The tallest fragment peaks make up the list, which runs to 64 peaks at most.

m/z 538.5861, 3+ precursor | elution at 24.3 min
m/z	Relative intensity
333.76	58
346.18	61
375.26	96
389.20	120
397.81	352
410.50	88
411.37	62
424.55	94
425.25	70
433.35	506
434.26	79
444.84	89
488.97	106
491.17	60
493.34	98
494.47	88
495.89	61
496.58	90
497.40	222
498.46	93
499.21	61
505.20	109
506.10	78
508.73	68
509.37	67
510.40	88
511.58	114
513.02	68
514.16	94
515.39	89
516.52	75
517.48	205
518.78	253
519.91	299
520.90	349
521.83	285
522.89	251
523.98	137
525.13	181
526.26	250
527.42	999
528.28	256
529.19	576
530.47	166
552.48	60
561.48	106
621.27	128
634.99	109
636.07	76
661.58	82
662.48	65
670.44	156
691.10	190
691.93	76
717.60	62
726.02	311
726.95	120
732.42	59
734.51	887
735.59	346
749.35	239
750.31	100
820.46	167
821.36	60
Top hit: HVNSNNQAQQM[Oxidation]AQK
Estimated confidence: secure
PTMs: oxidation on M11; Mass error: -0.7 ppm; Explained intensity: 30%; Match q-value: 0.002; Precursor neutral mass: 1612.736 Da; Peptide ends: one end was not made by the enzyme; Residues whose order the peaks leave open: H1-N6
Peak assignments: 333.76 (b6(2+)), 346.18 (y3), 397.81 (b7(2+)), 433.35 (b8(2+)), 493.34 (y4), 497.40 (b9(2+)), 561.48 (b10(2+)), 621.27 (y5), 634.99 (b11(2+)), 670.44 (b12(2+)), 732.42 (y6-17), 734.51 (b13(2+)), 749.35 (y6), 750.31 (y6 iso1), 820.46 (y7), 821.36 (y7 iso1)

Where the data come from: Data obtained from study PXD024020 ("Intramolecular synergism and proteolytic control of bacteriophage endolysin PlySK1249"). Organisms in this study: Streptococcus agalactiae FSL S3-026 and Streptococcus dysgalactiae subsp. equisimilis SK1249. Peptides were generated by digestion with trypsin. Expect fragment mass errors of up to 0.5 m/z.